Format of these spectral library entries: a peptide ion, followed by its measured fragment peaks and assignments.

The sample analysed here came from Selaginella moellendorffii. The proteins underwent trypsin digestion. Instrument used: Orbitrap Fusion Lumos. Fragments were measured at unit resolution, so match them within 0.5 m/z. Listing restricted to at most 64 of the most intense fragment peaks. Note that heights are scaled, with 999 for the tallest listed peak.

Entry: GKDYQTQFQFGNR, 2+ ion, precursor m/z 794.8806
493.30(153) [y4+],
629.42(403),
663.66(215),
693.49(127) [b6+],
706.44(204),
707.64(173),
712.16(122),
723.13(219),
728.35(150),
730.54(333),
731.40(252),
732.46(227),
733.90(193),
736.17(132),
740.41(209),
750.57(208),
752.72(135),
753.64(183),
755.50(128),
757.27(147),
758.45(413),
762.30(329),
763.53(348),
765.21(156),
766.48(336) [y12++],
768.15(379),
769.19(485),
770.42(421),
771.59(196),
772.72(262),
775.20(664),
776.29(614),
777.30(999),
778.32(411),
779.21(283),
780.27(284),
781.22(461),
782.12(200),
783.12(393),
784.83(396),
785.72(933) [parent-H2O++],
786.58(312),
804.55(180) [b7-NH3+],
837.89(223),
839.77(116),
861.56(136),
896.69(299) [y7+],
897.82(134) [y7+ M+1],
939.88(155),
941.79(118),
942.60(254),
959.72(206),
960.83(247),
962.67(189),
969.20(131),
997.79(315) [y8+],
998.79(148) [y8+ M+1],
1125.75(160) [y9+],
1126.93(140) [y9+ M+1],
1288.86(268) [y10+],
1326.96(173),
1328.01(126),
1403.91(163) [y11+],
1404.81(146) [y11+ M+1]
Certainty: secure

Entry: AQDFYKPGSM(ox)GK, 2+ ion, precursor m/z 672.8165
315.12(35),
434.43(35) [a4+],
462.43(25) [b4+],
497.40(26),
515.93(54) [y9++],
528.55(67),
541.47(31),
573.52(132) [y10++],
574.60(33),
580.51(29),
585.68(23),
592.46(340) [y6+],
593.47(47) [y6+ M+1],
597.41(48) [a5+],
606.25(28),
615.09(25),
619.38(23),
622.84(21),
623.80(58),
624.66(22),
625.43(89) [b5+],
628.67(33),
632.10(44),
633.39(36),
638.17(29),
639.92(46),
641.12(999),
642.08(101),
643.45(30),
646.30(36),
647.40(24),
648.28(35),
649.49(28),
650.45(21),
651.24(32),
651.90(35),
652.54(31),
653.21(38),
654.21(59),
655.36(190),
656.23(45),
657.18(70),
658.11(37),
658.88(43),
660.03(84),
660.82(149),
661.48(63),
662.69(61),
663.75(204) [parent-H2O++],
664.42(102),
720.56(118) [y7+],
721.44(35) [y7+ M+1],
727.15(28),
735.67(25),
743.67(32),
753.48(21) [b6+],
883.61(132) [y8+],
884.75(40) [y8+ M+1],
966.72(25),
1030.78(71),
1031.74(42),
1081.85(25),
1145.75(121) [y10+],
1146.77(55) [y10+ M+1]
Certainty: secure

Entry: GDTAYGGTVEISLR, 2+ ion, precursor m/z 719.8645
375.36(73) [y3+],
488.45(60) [y4+],
490.34(53) [b5-H2O+],
508.36(122) [b5+],
553.82(40),
565.41(46) [b6+],
582.89(53),
583.66(83) [y11++],
612.74(65),
613.58(51),
617.46(117) [y5+],
629.42(341),
633.33(90),
634.19(330) [y12++],
635.16(63),
648.88(40),
661.46(43),
668.28(44),
679.44(87),
680.41(53),
688.16(40),
692.78(60),
693.55(41),
695.60(50),
696.88(52),
697.78(38),
698.63(59) [y6-H2O+],
701.72(216),
702.49(145),
703.90(42),
705.32(86) [b8-H2O+],
706.37(39) [b8-H2O+ M+1],
707.51(109),
708.28(74),
710.23(999),
711.02(595),
711.63(261),
760.58(150),
761.68(64),
804.52(73) [b9-H2O+],
817.79(93) [y7+],
822.61(52) [b9+],
837.68(46),
861.73(51),
874.67(115) [y8+],
875.78(49) [y8+ M+1],
913.74(52) [y9-H2O+],
931.70(450) [y9+],
932.65(154) [y9+ M+1],
933.57(76),
938.73(83),
939.75(47),
951.79(40),
956.40(39),
966.84(91),
967.86(75),
1046.63(77) [b11-H2O+],
1047.69(55) [b11-H2O+ M+1],
1064.71(104) [b11+],
1068.91(45),
1094.84(220) [y10+],
1095.92(93) [y10+ M+1],
1180.92(92),
1181.87(91)
Certainty: secure